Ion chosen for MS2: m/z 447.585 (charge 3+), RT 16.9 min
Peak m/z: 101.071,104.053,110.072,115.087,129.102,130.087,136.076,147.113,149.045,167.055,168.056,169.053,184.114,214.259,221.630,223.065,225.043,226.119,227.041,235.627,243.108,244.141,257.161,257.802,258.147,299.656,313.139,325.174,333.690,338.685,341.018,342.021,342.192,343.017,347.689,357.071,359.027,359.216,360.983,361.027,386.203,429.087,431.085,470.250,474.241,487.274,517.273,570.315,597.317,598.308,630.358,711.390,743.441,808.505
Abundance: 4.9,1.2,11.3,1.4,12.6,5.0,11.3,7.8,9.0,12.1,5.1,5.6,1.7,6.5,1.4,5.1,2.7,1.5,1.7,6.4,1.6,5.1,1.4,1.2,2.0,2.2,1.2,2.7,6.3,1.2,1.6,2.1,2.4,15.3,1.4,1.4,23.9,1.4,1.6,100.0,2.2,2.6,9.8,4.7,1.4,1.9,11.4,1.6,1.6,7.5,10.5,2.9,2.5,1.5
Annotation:
  147.113 y(1)
  517.273 y(4)
  630.358 y(5)
  743.441 y(6)
  342.192 b(3)
  470.250 b(4)
  235.627 b(4)^2+
  598.308 b(5)
  299.656 b(5)^2+
  711.390 b(6)
  129.102 y(1)-18
  130.087 y(1)-17
  257.161 y(2)-18
  258.147 y(2)-17
  386.203 y(3)-17
  347.689 b(6)-17^2+
  570.315 a(5)
  101.071 Q immonium
ID: ARNQQLINQQK
Estimated confidence: 99%
Competing matches: none found
PTMs: none
Chemical formula: C55H97N21O18
Theoretical neutral mass: 1339.7320 Da
Share of listed intensity explained: 25%
Bond coverage: 6 of 10
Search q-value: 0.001
Taxon: Mus musculus
Measured neutral mass: 1339.733 Da

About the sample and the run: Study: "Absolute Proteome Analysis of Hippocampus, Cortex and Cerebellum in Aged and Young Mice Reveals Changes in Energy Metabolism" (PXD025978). The sample analysed here came from Mus musculus. Sample conditions: strain: C57BL/10J; extract: SDS lysate, MED FASP LysC and trypsin digest. Cleavage enzyme: trypsin. Mass spectrometer: Q Exactive HF. Fragmentation method: HCD.